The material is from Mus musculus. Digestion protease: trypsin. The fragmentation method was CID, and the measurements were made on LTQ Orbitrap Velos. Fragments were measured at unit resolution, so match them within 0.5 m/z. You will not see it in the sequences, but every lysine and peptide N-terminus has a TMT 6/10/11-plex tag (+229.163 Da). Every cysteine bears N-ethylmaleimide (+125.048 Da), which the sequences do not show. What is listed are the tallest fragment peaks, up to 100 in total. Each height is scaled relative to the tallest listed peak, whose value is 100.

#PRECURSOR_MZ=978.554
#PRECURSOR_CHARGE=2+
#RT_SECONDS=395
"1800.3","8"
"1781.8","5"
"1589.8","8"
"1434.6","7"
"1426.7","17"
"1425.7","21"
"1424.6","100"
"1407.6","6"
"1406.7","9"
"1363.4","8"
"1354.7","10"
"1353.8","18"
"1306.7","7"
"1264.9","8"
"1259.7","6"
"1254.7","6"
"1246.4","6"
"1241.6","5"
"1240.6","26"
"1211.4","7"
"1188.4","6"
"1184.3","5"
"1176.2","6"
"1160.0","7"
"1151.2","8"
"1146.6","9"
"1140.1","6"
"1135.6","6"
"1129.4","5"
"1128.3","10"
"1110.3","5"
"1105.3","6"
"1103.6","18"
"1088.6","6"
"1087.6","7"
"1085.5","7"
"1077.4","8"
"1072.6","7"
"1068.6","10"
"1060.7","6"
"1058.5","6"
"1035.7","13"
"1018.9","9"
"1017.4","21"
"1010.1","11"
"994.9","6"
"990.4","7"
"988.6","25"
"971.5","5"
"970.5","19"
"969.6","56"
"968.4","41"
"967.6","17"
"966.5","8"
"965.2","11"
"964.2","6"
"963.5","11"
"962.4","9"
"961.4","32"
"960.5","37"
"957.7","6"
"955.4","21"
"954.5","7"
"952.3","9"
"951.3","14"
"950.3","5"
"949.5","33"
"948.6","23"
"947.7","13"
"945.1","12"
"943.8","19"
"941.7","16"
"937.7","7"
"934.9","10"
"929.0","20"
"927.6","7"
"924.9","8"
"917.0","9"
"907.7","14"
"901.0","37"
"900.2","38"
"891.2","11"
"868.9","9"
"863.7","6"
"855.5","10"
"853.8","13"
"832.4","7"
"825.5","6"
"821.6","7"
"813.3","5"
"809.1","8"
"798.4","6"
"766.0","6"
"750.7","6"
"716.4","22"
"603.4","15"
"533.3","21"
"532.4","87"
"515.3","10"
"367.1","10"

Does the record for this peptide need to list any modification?
No, there is none to report.

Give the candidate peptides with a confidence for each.
- HHVLHDQNVDKR - 0.99

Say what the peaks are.
532.4 (y2+); 988.6 (y6+); 1103.6 (y7+); 1240.6 (y8+); 1353.8 (y9+); 1589.8 (y11+); 367.1 (b1+); 603.4 (b3+); 716.4 (b4+); 968.4 (b6+); 1424.6 (b10+); 1781.8 (b11+); 515.3 (y2-NH3+); 1085.5 (y7-H2O+); 1406.7 (b10-H2O+); 825.5 (a5+); 1068.6 (a7+); 969.6 (p-H2O++); 533.3 (y2+ isotope); 1241.6 (y8+ isotope); 1354.7 (y9+ isotope); 1425.7 (b10+ isotope)

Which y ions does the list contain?
y2, y6, y7, y8, y9 and y11.

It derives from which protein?
2-oxoglutarate dehydrogenase complex component E1 (Ogdh, Q60597), residues 687 to 698.